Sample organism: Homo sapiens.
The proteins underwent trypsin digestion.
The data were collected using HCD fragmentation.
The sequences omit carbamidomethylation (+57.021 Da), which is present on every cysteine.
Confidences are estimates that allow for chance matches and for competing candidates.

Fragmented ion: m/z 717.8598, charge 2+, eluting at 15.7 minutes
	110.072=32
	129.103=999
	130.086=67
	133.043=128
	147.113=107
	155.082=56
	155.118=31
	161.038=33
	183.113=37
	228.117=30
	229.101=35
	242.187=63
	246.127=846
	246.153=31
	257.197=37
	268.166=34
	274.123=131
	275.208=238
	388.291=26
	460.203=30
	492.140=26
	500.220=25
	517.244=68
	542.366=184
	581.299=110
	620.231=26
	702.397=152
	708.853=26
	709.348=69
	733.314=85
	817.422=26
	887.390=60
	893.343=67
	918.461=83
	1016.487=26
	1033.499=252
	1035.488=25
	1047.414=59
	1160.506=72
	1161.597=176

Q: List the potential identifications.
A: CLKDTDCPGIKK (near certain, 99%)

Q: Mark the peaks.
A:
- 147.113: y1
- 275.208: y2
- 388.291: y3
- 542.366: y5
- 702.397: y6
- 817.422: y7
- 918.461: y8
- 1033.499: y9
- 1161.597: y10
- 581.299: y10²⁺
- 274.123: b2
- 517.244: b4
- 733.314: b6
- 893.343: b7
- 1047.414: b9
- 1160.506: b10
- 129.103: y1-H2O
- 130.086: y1-NH3
- 257.197: y2-H2O
- 500.220: b4-NH3
- 133.043: a1
- 246.127: a2
- 708.853: precursor-H2O²⁺
- 709.348: precursor-NH3²⁺
- 155.082: internal-PG
- 242.187: internal-LK
- 268.166: internal-PGI
- 460.203: internal-KDTD
- 492.140: internal-DTDC

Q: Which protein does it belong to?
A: Elafin (PI3, P19957), residues 92 to 103.

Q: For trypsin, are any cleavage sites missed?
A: 2 altogether: after K3 and K11.